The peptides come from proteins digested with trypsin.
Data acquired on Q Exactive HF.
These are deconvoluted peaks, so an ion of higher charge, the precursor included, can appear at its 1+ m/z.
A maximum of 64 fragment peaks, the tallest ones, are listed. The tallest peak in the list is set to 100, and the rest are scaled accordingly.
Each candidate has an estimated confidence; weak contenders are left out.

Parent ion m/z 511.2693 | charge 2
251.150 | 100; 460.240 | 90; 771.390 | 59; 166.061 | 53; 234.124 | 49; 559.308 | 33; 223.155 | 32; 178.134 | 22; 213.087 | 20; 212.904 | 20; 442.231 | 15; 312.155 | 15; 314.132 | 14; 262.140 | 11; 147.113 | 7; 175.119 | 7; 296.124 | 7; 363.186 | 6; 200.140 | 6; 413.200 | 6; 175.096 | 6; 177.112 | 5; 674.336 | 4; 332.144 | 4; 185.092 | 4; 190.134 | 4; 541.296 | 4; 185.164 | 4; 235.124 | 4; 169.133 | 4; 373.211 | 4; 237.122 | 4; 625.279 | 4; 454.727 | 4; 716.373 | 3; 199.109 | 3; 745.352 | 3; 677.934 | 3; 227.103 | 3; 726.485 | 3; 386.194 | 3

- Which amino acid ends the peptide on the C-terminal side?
  Lysine [K].

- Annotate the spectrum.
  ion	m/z
y1	147.113
y2	262.140
y3	363.186
y4	460.240
y5	559.308
y6	674.336
y7	771.390
y7++	386.194
y8++	454.727
b2	251.150
y4-H2O	442.231
y5-H2O	541.296
a2	223.155
internal PD-CO	185.092
internal PT	199.109
internal PD	213.087
internal PDV	312.155
internal DVPT	413.200
internal PDVPTD	625.279

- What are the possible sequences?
  LHPDVPTDK
Probability: 99%
Also possible: none in contention

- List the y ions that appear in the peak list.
  y1, y2, y3, y4, y5, y6, y7 and y8.